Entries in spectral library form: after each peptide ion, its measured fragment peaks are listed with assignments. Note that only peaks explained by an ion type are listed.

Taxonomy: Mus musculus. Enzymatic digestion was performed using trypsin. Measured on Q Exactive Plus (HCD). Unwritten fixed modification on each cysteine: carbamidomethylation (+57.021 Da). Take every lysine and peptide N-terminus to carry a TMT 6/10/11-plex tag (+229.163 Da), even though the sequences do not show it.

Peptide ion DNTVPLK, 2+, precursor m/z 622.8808
230.169,616 [intact tag]
345.195,231 [b1]
376.274,475 [y1]
431.243,52 [a2]
459.238,141 [b2]
489.358,60 [y2]
532.290,199 [a3]
542.275,66 [b3-H2O]
560.285,540 [b3]
586.410,1000 [y3]
613.874,37 [parent-H2O^2]
614.372,105 [parent-NH3^2]
631.357,205 [a4]
641.342,66 [b4-H2O]
659.353,428 [b4]
685.477,79 [y4]
756.405,41 [b5]
869.487,48 [b6]
900.569,51 [y6]
ID confidence: 99%

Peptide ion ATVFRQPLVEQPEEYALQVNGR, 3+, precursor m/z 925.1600
120.081,380 [imm F]
136.075,349 [imm Y]
175.118,291 [y1]
230.169,1000 [intact tag]
232.140,342 [y2]
301.207,114 [b1]
402.749,146 [b5^2]
501.320,106 [b3]
571.846,124 [b8^2]
621.381,106 [b9^2]
621.883,120 [b9^2 isotope]
685.902,171 [b10^2]
686.403,181 [b10^2 isotope]
749.930,297 [b11^2]
927.500,183 [b14^2]
1275.632,215 [y11]
ID confidence: 99%

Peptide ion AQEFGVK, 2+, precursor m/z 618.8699
120.081,51 [imm F]
230.169,1000 [intact tag]
273.212,76 [a1]
301.206,106 [b1]
376.274,294 [y1]
429.264,67 [b2]
475.343,39 [y2]
530.311,49 [a3]
532.363,99 [y3]
558.307,103 [b3]
679.430,66 [y4]
705.375,39 [b4]
762.396,66 [b5]
808.478,40 [y5]
833.466,43 [a6]
861.464,46 [b6]
936.533,37 [y6]
ID confidence: 99%